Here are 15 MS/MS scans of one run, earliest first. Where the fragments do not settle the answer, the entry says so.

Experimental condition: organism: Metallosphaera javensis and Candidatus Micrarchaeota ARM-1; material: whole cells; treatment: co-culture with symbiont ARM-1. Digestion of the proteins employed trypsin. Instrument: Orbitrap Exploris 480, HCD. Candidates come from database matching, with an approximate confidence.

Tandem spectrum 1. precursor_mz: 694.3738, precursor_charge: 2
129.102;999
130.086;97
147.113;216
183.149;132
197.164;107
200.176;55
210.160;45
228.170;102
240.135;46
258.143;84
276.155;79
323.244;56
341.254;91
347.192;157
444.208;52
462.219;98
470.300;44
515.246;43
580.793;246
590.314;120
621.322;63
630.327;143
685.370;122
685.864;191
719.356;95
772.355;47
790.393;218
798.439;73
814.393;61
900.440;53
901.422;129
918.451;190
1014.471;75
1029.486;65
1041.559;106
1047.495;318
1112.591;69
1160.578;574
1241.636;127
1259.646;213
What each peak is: 129.102 [y1-H2O], 130.086 [y1-NH3], 147.113 [y1], 200.176 [a2], 210.160 [b2-H2O], 228.170 [b2], 258.143 [y2-H2O], 276.155 [y2], 323.244 [b3-H2O], 341.254 [b3], 347.192 [y3], 444.208 [y4-H2O], 462.219 [y4], 470.300 [b4], 515.246 [y9-H2O²⁺], 580.793 [y10²⁺], 590.314 [y5], 621.322 [b11²⁺], 630.327 [y11²⁺], 685.370 [precursor-H2O²⁺], 685.864 [precursor-NH3²⁺], 719.356 [y6], 790.393 [y7], 798.439 [b7], 900.440 [y8-H2O], 901.422 [y8-NH3], 918.451 [y8], 1029.486 [y9-H2O], 1041.559 [b9], 1047.495 [y9], 1112.591 [b10], 1160.578 [y10], 1241.636 [b11], 1259.646 [y11]
Proposed sequence: KVLEQAEKDAEK (99%)
Observed mass: 1386.733 Da

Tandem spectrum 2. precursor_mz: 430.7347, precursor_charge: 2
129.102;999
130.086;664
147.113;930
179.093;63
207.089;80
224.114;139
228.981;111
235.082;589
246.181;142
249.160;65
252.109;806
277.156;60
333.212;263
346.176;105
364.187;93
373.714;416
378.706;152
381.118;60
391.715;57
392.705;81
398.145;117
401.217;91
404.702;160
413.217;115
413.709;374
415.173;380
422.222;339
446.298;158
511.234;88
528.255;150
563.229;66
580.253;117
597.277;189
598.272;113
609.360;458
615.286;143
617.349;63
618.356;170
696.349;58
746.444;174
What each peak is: 129.102 [y1-H2O], 130.086 [y1-NH3], 147.113 [y1], 224.114 [a2], 235.082 [b2-NH3], 246.181 [y2], 249.160 [int. YI-CO], 252.109 [b2], 277.156 [int. YI], 333.212 [y3], 346.176 [int. YIS-H2O], 364.187 [int. YIS], 373.714 [y6²⁺], 398.145 [b3-NH3], 415.173 [b3], 422.222 [precursor-NH3²⁺], 446.298 [y4], 511.234 [b4-NH3], 528.255 [b4], 597.277 [b5-H2O], 609.360 [y5], 615.286 [b5], 696.349 [b6-H2O]
Proposed sequence: NHYISVK (99%)
Observed mass: 859.455 Da

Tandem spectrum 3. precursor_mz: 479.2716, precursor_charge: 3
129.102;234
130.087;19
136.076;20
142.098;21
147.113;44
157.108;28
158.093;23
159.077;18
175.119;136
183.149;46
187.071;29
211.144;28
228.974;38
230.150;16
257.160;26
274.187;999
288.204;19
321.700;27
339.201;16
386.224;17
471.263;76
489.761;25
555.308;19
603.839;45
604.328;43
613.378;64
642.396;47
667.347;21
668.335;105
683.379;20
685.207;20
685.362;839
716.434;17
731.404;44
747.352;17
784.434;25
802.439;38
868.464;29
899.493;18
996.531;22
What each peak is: 157.108 [y1-H2O], 158.093 [y1-NH3], 175.119 [y1], 230.150 [b2], 288.204 [y2], 489.761 [y8-H2O²⁺], 555.308 [y9²⁺], 603.839 [y10²⁺], 731.404 [y6], 868.464 [y7], 996.531 [y8]
Proposed sequence: TKPLQHSVQELR (90%)
Observed mass: 1434.793 Da

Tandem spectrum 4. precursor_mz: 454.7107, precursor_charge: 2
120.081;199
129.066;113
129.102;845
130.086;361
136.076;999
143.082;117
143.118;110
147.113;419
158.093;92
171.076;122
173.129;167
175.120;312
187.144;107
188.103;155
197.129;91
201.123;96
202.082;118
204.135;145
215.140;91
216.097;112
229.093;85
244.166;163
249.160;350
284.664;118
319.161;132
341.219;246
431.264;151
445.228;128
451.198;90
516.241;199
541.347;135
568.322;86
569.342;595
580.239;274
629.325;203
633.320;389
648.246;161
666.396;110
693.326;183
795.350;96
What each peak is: 158.093 [y1-NH3], 175.120 [y1], 188.103 [a2], 216.097 [b2], 451.198 [y3], 516.241 [y4-CH4SO], 580.239 [y4], 629.325 [y5-CH4SO], 693.326 [y5]
Proposed sequence: NTLEEM[+15.9949]R (90%)
Observed mass: 907.407 Da

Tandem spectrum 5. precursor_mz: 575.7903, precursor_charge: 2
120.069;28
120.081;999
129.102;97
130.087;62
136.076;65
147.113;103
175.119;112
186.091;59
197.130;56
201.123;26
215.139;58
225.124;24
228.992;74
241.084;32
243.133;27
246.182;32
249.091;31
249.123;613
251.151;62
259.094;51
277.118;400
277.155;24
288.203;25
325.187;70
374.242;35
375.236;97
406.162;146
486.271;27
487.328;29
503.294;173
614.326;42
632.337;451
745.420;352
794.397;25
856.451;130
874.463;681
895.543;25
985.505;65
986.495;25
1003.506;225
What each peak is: 120.081 [imm F], 175.119 [y1], 201.123 [int. SL], 215.139 [int. EI-CO], 225.124 [int. EI-H2O], 241.084 [int. EE-H2O], 243.133 [int. EI], 249.123 [a2], 259.094 [int. EE], 277.118 [b2], 288.203 [y2], 375.236 [y3], 406.162 [b3], 486.271 [y4-NH3], 503.294 [y4], 614.326 [y5-H2O], 632.337 [y5], 745.420 [y6], 856.451 [y7-H2O], 874.463 [y7], 985.505 [y8-H2O], 1003.506 [y8]
Proposed sequence: FEEIEQSLR (99%)
Observed mass: 1149.566 Da

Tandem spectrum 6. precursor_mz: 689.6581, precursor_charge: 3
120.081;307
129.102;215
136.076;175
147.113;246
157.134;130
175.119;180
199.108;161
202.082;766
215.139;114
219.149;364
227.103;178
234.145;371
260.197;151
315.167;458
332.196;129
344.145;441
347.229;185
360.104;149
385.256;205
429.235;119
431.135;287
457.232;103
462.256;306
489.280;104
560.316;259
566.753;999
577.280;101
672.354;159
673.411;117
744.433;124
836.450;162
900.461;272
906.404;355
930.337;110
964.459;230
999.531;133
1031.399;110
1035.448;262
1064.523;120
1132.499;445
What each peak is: 136.076 [imm Y], 175.119 [y1], 489.280 [y4], 560.316 [y5], 744.433 [y7]
Proposed sequence: TYHAWGM[+15.9949]TETEAIATVNR (90%)
Observed mass: 2065.952 Da

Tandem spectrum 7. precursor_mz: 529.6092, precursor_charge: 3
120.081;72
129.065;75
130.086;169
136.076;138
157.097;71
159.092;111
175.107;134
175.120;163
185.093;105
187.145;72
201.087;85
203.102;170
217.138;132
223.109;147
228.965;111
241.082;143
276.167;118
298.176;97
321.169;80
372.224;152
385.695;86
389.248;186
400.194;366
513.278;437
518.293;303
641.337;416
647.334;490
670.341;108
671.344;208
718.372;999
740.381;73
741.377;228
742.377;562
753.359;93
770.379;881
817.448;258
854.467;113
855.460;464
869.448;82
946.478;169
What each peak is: 175.120 [y1], 201.087 [int. AE], 276.167 [y2], 321.169 [b5²⁺], 372.224 [y3-NH3], 385.695 [b6²⁺], 389.248 [y3], 400.194 [b3], 513.278 [b4], 518.293 [y4], 641.337 [b5], 647.334 [y5], 718.372 [y6], 753.359 [b6-NH3], 770.379 [b6], 817.448 [y7], 869.448 [b7], 946.478 [y8]
Proposed sequence: RQDLQEVAEELTR (99%)
Observed mass: 1585.806 Da

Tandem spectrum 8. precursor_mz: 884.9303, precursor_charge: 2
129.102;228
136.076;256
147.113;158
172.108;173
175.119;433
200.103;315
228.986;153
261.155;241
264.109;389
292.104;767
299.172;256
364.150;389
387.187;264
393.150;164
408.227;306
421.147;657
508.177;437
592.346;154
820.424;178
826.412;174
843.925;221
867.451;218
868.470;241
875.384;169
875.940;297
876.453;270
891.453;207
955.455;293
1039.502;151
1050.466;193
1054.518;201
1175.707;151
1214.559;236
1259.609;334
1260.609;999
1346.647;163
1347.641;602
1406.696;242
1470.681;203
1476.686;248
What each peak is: 136.076 [imm Y], 172.108 [a2], 175.119 [y1], 200.103 [b2], 299.172 [b3], 826.412 [y6], 891.453 [y7-CH4SO], 955.455 [y7], 1054.518 [y8], 1406.696 [y12-CH4SO], 1470.681 [y12]
Proposed sequence: QAVSNSQVEYDLLM[+15.9949]R (90%)
Observed mass: 1767.846 Da

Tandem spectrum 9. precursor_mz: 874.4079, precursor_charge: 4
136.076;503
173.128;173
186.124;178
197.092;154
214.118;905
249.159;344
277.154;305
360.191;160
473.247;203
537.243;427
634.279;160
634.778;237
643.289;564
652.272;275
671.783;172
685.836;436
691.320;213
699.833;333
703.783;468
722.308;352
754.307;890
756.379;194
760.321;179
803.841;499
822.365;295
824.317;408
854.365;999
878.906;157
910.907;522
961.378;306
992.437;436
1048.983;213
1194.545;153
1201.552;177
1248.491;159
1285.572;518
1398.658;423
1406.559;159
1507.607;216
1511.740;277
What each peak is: 136.076 [imm Y], 186.124 [a2], 197.092 [b2-NH3], 214.118 [b2], 249.159 [int. LY-CO], 277.154 [int. LY], 473.247 [y5-CH4SO], 537.243 [y5], 634.778 [b12-NH3²⁺], 643.289 [b12²⁺], 652.272 [y6], 671.783 [y14-CH4SO²⁺], 691.320 [b13-NH3²⁺], 699.833 [b13²⁺], 703.783 [y14²⁺], 722.308 [y15-CH4SO²⁺], 754.307 [y15²⁺], 756.379 [b14²⁺], 760.321 [y8-CH4SO], 803.841 [y16²⁺], 822.365 [y17-CH4SO²⁺], 824.317 [y8], 854.365 [y17²⁺], 878.906 [y18-CH4SO²⁺], 910.907 [y18²⁺], 961.378 [y9], 992.437 [y19²⁺], 1048.983 [y20²⁺], 1248.491 [y12], 1285.572 [b12], 1398.658 [b13], 1406.559 [y14], 1507.607 [y15], 1511.740 [b14]
Proposed sequence: VNVNTGDREDQGILYLTVTGTSAEHGDDGM[+15.9949]TGR (90%)
Observed mass: 3493.602 Da

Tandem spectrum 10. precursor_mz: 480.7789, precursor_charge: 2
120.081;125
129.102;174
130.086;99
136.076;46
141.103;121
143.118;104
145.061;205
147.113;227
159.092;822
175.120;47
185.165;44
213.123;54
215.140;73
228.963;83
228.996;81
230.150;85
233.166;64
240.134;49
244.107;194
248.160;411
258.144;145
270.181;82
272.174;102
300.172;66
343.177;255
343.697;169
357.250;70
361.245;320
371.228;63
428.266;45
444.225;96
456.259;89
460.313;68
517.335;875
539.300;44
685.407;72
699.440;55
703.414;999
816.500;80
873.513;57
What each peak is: 129.102 [y1-H2O], 130.086 [y1-NH3], 145.061 [b2], 147.113 [y1], 159.092 [imm W], 215.140 [int. LT], 230.150 [a3], 240.134 [b3-H2O], 244.107 [int. WG], 248.160 [y2], 258.144 [b3], 270.181 [int. GVL], 272.174 [int. LW-CO], 300.172 [int. LW], 343.177 [int. WGV], 343.697 [y6-NH3²⁺], 361.245 [y3], 371.228 [int. GVLT], 444.225 [b4], 456.259 [int. LWGV], 460.313 [y4], 517.335 [y5], 685.407 [y6-H2O], 703.414 [y6], 816.500 [y7], 873.513 [y8]
Proposed sequence: SGLWGVLTK (99%)
Observed mass: 959.543 Da

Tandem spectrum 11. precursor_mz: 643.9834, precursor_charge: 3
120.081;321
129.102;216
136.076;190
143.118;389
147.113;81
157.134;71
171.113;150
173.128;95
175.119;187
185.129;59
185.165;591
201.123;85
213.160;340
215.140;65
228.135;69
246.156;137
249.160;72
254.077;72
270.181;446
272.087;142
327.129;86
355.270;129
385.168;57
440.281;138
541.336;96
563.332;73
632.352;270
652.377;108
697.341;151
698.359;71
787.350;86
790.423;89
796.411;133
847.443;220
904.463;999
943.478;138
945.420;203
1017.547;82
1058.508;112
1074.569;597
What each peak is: 175.119 [y1], 246.156 [y2], 272.087 [b3-H2O], 385.168 [b4-H2O], 787.350 [y7], 945.420 [y9], 1058.508 [y10]
Proposed sequence: DSSIVAEGLISAGHTMDAR (90%)
Observed mass: 1928.928 Da

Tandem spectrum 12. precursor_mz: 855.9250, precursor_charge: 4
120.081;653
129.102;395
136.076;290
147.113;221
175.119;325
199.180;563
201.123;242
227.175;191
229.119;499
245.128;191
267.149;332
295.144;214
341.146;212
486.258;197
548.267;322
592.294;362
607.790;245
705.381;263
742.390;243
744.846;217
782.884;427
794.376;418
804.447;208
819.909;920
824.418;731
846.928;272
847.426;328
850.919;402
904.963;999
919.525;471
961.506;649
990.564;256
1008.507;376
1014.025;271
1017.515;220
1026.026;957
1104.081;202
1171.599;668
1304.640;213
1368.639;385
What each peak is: 120.081 [imm F], 129.102 [y1-H2O], 136.076 [imm Y], 147.113 [y1], 341.146 [int. PAGD], 548.267 [b4], 744.846 [b13²⁺], 794.376 [b14²⁺], 850.919 [b15²⁺], 919.525 [y9], 990.564 [y10]
Proposed sequence: RYPMPGDKADEEVVIPAGDTGMTAGPILSTFGK (60%)
Observed mass: 3419.671 Da

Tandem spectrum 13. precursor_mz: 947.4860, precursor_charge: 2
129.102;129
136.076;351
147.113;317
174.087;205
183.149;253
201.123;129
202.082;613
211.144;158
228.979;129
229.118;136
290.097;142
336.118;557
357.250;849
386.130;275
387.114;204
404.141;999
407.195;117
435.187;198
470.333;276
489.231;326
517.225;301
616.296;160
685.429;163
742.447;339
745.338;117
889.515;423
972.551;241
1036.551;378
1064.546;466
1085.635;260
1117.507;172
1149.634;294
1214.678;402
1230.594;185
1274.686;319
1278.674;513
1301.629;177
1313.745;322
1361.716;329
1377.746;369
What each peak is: 129.102 [y1-H2O], 147.113 [y1], 174.087 [a2], 183.149 [int. LP-CO], 201.123 [int. DI-CO], 202.082 [b2], 211.144 [int. LP], 229.118 [int. DI], 290.097 [int. SSD], 357.250 [y3], 386.130 [b4-H2O], 387.114 [b4-NH3], 404.141 [b4], 470.333 [y4], 489.231 [a5], 517.225 [b5], 616.296 [b6], 685.429 [y6], 742.447 [y7], 745.338 [b7], 889.515 [y8], 972.551 [y9-CH4SO], 1036.551 [y9], 1085.635 [y10-CH4SO], 1149.634 [y10], 1214.678 [y11-CH4SO], 1278.674 [y11], 1313.745 [y12-CH4SO], 1377.746 [y12]
Proposed sequence: NSSDIVELM[+15.9949]FGSQLPIK (99%)
Observed mass: 1892.957 Da

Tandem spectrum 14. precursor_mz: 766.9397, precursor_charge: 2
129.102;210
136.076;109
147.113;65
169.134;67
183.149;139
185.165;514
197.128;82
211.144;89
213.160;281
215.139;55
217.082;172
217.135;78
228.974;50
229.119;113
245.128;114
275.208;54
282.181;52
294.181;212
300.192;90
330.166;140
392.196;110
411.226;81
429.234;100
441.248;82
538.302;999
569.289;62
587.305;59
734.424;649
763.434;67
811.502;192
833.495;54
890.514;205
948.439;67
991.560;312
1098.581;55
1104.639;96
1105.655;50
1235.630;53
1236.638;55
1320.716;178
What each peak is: 129.102 [y1-H2O], 147.113 [y1], 169.134 [int. VP-CO], 185.165 [a2], 197.128 [int. VP], 213.160 [b2], 215.139 [int. LT], 217.082 [int. SE], 217.135 [int. PF-CO], 245.128 [int. PF], 282.181 [b3-H2O], 294.181 [y2], 300.192 [b3], 330.166 [int. SEL], 392.196 [int. PFF], 411.226 [b4-H2O], 429.234 [b4], 441.248 [y3], 538.302 [y4], 734.424 [y6], 833.495 [y7], 890.514 [y8], 991.560 [y9], 1104.639 [y10], 1320.716 [y12]
Proposed sequence: LVSELTGVPVPFFK (99%)
Observed mass: 1531.865 Da

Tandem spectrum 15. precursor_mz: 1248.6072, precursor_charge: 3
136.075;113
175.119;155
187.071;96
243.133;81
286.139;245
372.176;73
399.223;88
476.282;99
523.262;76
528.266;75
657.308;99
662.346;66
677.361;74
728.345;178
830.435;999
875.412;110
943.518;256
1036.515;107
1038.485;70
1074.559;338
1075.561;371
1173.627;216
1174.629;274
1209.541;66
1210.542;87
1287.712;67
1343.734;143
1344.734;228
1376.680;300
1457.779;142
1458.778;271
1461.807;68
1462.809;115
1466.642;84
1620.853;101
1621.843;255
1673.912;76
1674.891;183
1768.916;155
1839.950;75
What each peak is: 136.075 [imm Y], 175.119 [y1], 523.262 [y4], 1036.515 [b9], 1376.680 [y12], 1466.642 [b13]
Proposed sequence: FPQNYSSLVEDADVLYVDIAQPDQTDIAIYNAR (60%)
Observed mass: 3742.800 Da